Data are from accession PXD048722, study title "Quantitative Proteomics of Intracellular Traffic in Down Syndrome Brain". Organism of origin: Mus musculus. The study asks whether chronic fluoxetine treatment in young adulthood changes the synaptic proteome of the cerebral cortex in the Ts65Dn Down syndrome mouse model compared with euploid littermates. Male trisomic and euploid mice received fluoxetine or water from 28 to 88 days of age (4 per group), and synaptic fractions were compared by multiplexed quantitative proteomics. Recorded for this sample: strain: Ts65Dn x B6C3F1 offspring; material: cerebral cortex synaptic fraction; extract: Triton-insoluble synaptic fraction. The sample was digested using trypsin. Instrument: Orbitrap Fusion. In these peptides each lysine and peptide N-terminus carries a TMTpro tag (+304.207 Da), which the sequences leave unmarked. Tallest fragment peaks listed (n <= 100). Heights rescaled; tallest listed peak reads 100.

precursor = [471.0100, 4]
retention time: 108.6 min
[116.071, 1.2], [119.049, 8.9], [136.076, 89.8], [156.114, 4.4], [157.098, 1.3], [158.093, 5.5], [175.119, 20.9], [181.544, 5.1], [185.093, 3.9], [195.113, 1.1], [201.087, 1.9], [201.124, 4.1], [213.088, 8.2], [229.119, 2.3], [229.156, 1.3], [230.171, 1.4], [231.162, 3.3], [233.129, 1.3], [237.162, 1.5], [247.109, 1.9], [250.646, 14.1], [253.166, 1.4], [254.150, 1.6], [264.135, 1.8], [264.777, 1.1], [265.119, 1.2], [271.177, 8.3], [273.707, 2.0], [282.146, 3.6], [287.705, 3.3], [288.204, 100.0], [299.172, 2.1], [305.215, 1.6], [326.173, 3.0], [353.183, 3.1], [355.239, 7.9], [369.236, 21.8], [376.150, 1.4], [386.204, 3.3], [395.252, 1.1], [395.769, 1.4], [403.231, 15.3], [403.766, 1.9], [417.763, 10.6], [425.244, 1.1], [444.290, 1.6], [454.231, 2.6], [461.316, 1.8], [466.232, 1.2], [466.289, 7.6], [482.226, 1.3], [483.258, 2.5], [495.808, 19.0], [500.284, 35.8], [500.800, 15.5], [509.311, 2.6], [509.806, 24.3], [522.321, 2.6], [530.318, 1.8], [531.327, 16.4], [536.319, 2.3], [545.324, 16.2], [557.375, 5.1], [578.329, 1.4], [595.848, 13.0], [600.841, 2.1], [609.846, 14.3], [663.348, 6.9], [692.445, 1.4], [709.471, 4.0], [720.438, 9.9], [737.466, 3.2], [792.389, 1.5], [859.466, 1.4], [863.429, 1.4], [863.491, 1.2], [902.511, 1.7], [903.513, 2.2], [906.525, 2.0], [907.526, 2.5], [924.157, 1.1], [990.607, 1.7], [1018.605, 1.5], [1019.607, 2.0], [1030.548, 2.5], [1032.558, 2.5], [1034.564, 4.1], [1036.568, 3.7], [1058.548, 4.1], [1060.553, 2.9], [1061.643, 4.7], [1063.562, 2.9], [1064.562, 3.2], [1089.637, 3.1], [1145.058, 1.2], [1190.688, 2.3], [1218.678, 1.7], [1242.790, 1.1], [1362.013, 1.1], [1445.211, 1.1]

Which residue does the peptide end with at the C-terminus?
Arginine, R.

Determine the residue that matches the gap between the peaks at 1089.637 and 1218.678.
The step is 129.041; glutamate (E) has residue mass 129.043 and matches it.

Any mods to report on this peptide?
Nope.

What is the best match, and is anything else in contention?
RLYPPSAEYPDLR
Estimated confidence: very strong, 99%
Next best: none

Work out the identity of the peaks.
mz,ion
175.119,y_1
288.204,y_2
403.231,y_3
500.284,y_4
250.646,y_4++
663.348,y_5
792.389,y_6
863.429,y_7
461.316,b_1
231.162,b_1++
287.705,b_2++
737.466,b_3
369.236,b_3++
417.763,b_4++
466.289,b_5++
1018.605,b_6
509.806,b_6++
1089.637,b_7
545.324,b_7++
1218.678,b_8
609.846,b_8++
158.093,y_1-NH3
271.177,y_2-NH3
386.204,y_3-NH3
483.258,y_4-NH3
557.375,b_2-NH3
720.438,b_3-NH3
500.800,b_6-H2O++
536.319,b_7-H2O++
600.841,b_8-H2O++
709.471,a_3
990.607,a_6
1061.643,a_7
1190.688,a_8
157.098,int(PS-CO)
185.093,int(PS)
195.113,int(PP)
201.087,int(AE)
201.124,int(DL-CO)
213.088,int(PD)
229.119,int(DL)
264.135,int(PPS-H2O)
282.146,int(PPS)
326.173,int(PDL)
353.183,int(PPSA)
376.150,int(YPD)
482.226,int(PPSAE)
136.076,Imm-Y
305.215,tag ion

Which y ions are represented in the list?
y1, y2, y3, y4, y5, y6 and y7.

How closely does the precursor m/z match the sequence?
theoretical_mz=471.0102; error=-0.4 ppm.